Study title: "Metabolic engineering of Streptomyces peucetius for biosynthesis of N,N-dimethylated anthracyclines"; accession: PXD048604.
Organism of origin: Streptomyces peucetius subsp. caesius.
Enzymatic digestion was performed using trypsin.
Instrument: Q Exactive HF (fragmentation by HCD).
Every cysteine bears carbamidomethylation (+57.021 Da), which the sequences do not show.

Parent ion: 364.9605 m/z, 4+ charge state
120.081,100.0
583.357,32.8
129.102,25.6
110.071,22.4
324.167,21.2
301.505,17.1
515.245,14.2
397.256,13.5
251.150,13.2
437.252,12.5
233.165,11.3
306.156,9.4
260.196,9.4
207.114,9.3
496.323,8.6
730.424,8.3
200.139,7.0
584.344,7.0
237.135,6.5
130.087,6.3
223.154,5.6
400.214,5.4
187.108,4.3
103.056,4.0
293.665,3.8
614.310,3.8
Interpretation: AKAEDVLFSVHLK - very strong
Modifications: none; Formula: C67H109N17O19; Calculated mass: 1455.8086 Da; Error: +3.0 ppm; Matched intensity: 86%
Peak labels: 110.071 Imm-H | 120.081 Imm-F | 129.102 y1-H2O | 130.087 y1-NH3 | 187.108 int SV | 200.139 b2 | 223.154 int HL-CO | 237.135 int VH | 251.150 int HL | 260.196 y2 | 306.156 int SVH-H2O | 324.167 int SVH | 397.256 y3 | 400.214 b4 | 437.252 int SVHL | 496.323 y4 | 515.245 b5 | 583.357 y5 | 614.310 b6 | 730.424 y6